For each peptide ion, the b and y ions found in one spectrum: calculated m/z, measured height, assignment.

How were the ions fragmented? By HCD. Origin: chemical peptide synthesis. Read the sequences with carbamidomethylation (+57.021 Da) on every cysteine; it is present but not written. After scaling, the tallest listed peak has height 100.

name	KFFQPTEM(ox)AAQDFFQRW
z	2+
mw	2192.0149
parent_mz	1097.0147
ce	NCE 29
mz | norm. int. | label
205.097 | 2 | y1
276.171 | 2 | b2
361.198 | 2 | y2
423.239 | 4 | b3
489.257 | 9 | y3
551.298 | 8 | b4
636.325 | 3 | y4
749.398 | 1 | b6
783.394 | 12 | y5
821.870 | 7 | y13 2+
878.441 | 3 | b7
885.899 | 2 | y14 2+
898.421 | 4 | y6
959.433 | 1 | y15 2+
994.970 | 4 | b16 2+
1026.479 | 4 | y7
1096.513 | 38 | b9
1097.516 | 100 | y8
1167.550 | 2 | b10
1168.553 | 3 | y9
1315.589 | 2 | y10
1410.636 | 1 | b12
1642.732 | 3 | y13

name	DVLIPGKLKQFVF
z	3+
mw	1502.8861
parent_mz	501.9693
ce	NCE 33
mz | norm. int. | label
166.086 | 27 | y1
215.103 | 49 | b2
265.155 | 8 | y2
328.187 | 23 | b3
441.271 | 6 | b4
455.281 | 2 | y7 2+
483.792 | 3 | y8 2+
532.319 | 100 | y9 2+
588.861 | 9 | y10 2+
645.403 | 4 | y11 2+
668.377 | 3 | y5
781.461 | 3 | y6
966.577 | 3 | y8
1063.630 | 14 | y9

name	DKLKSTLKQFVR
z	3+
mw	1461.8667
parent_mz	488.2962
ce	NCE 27
mz | norm. int. | label
175.119 | 11 | y1
244.129 | 16 | b2
274.187 | 4 | y2
275.161 | 5 | y4 2+
339.208 | 21 | y5 2+
357.213 | 11 | b3
393.740 | 2 | b7 2+
395.750 | 4 | y6 2+
421.256 | 28 | y3
446.274 | 3 | y7 2+
457.787 | 23 | b8 2+
485.308 | 4 | b4
489.790 | 23 | y8 2+
521.816 | 12 | b9 2+
549.314 | 62 | y4
553.838 | 41 | y9 2+
572.340 | 1 | b5
595.351 | 2 | b10 2+
610.380 | 100 | y10 2+
644.885 | 3 | b11 2+
673.388 | 2 | b6
677.409 | 14 | y5
786.472 | 13 | b7
790.493 | 2 | y6
891.541 | 1 | y7
914.567 | 4 | b8
978.573 | 5 | y8

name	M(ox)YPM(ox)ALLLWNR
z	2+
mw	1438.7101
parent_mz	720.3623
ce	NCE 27
mz | norm. int. | label
175.119 | 2 | y1
289.162 | 5 | y2
311.106 | 14 | b2
408.159 | 2 | b3
475.241 | 10 | y3
555.194 | 1 | b4
565.313 | 100 | y9 2+
588.325 | 11 | y4
626.231 | 2 | b5
646.845 | 2 | y10 2+
701.409 | 13 | y5
739.315 | 3 | b6
814.493 | 7 | y6
852.399 | 2 | b7
885.531 | 10 | y7
965.483 | 2 | b8
1032.566 | 3 | y8
1129.619 | 40 | y9

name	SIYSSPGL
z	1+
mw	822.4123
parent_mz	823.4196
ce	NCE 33
mz | norm. int. | label
189.123 | 3 | y2
201.123 | 22 | b2
286.176 | 100 | y3
364.187 | 13 | b3
373.208 | 17 | y4
451.219 | 3 | b4

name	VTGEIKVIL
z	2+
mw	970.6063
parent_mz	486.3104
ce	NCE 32
mz | norm. int. | label
132.102 | 100 | y1
201.123 | 88 | b2
245.186 | 29 | y2
344.254 | 11 | y3
387.187 | 13 | b4
436.776 | 9 | y8 2+
472.349 | 26 | y4
500.271 | 11 | b5
585.433 | 16 | y5
628.366 | 66 | b6
727.435 | 38 | b7
771.497 | 31 | y7
840.519 | 10 | b8
872.545 | 32 | y8

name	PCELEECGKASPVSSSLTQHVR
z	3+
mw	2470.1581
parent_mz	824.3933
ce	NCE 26
mz | norm. int. | label
175.119 | 30 | y1
258.091 | 66 | b2
387.133 | 61 | b3
411.246 | 17 | y3
500.217 | 30 | b4
539.305 | 28 | y4
552.228 | 28 | b9 2+
587.747 | 21 | b10 2+
605.831 | 91 | y11 2+
629.260 | 40 | b5
631.263 | 33 | b11 2+
640.353 | 57 | y5
649.347 | 24 | y12 2+
684.865 | 16 | y13 2+
729.324 | 30 | b13 2+
753.437 | 19 | y6
758.303 | 29 | b6
772.840 | 21 | b14 2+
777.423 | 22 | y15 2+
840.469 | 26 | y7
857.439 | 39 | y16 2+
921.960 | 48 | y17 2+
927.501 | 41 | y8
986.481 | 51 | y18 2+
1014.533 | 100 | y9
1043.023 | 55 | y19 2+
1099.496 | 18 | b20 2+
1107.545 | 89 | y20 2+
1113.601 | 15 | y10
1187.560 | 34 | y21 2+
1210.654 | 86 | y11
1261.519 | 44 | b11
1368.723 | 18 | y13

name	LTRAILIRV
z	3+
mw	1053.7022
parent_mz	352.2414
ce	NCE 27
mz | norm. int. | label
221.642 | 1 | b4 2+
250.681 | 1 | y4 2+
274.187 | 3 | y2
371.240 | 4 | b3
387.271 | 24 | y3
420.793 | 9 | y7 2+
442.277 | 10 | b4
471.316 | 100 | y8 2+
500.355 | 28 | y4
555.361 | 15 | b5
613.440 | 1 | y5
668.445 | 2 | b6
684.477 | 3 | y6

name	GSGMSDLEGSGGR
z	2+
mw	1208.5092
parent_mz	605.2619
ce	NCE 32
mz | norm. int. | label
145.061 | 4 | b2
175.119 | 5 | y1
202.082 | 11 | b3
232.140 | 2 | y2
289.162 | 8 | y3
333.123 | 4 | b4
338.175 | 1 | y7 2+
376.194 | 7 | y4
420.155 | 2 | b5
433.215 | 55 | y5
439.204 | 1 | y9 2+
535.182 | 2 | b6
562.258 | 50 | y6
675.342 | 41 | y7
777.308 | 1 | b8
790.369 | 37 | y8
877.401 | 100 | y9
1008.441 | 12 | y10
1065.463 | 9 | y11

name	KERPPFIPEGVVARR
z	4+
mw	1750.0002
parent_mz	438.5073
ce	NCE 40
mz | norm. int. | label
175.119 | 33 | y1
251.166 | 3 | y4 2+
295.175 | 8 | y8 3+
300.701 | 3 | y5 2+
304.679 | 3 | b5 2+
329.211 | 35 | y6 2+
331.220 | 2 | y2
378.214 | 7 | b6 2+
393.733 | 21 | y7 2+
402.257 | 6 | y3
414.246 | 6 | b3
434.756 | 2 | b7 2+
442.259 | 100 | y8 2+
446.594 | 2 | y12 3+
498.628 | 4 | y13 3+
498.801 | 7 | y9 2+
501.326 | 13 | y4
541.642 | 11 | y14 3+
572.335 | 2 | y10 2+
620.862 | 6 | y11 2+
657.415 | 8 | y6
669.388 | 6 | y12 2+
755.420 | 16 | b6
786.458 | 6 | y7
868.504 | 2 | b7
883.511 | 4 | y8

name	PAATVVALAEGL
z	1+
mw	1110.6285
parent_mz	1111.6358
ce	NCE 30
mz | norm. int. | label
169.097 | 14 | b2
189.123 | 1 | y2
240.134 | 63 | b3
318.166 | 3 | y3
341.182 | 69 | b4
389.203 | 3 | y4
440.250 | 100 | b5
502.287 | 3 | y5
539.319 | 86 | b6
573.324 | 3 | y6
610.356 | 96 | b7
672.393 | 2 | y7
723.440 | 41 | b8
794.477 | 19 | b9
923.520 | 7 | b10
980.541 | 3 | b11

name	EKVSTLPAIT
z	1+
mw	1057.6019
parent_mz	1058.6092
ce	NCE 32
mz | norm. int. | label
233.150 | 22 | y2
258.145 | 49 | b2
357.213 | 47 | b3
401.239 | 100 | y4
444.245 | 14 | b4
514.324 | 21 | y5
545.293 | 11 | b5
658.377 | 99 | b6
755.430 | 7 | b7
826.467 | 26 | b8
939.551 | 30 | b9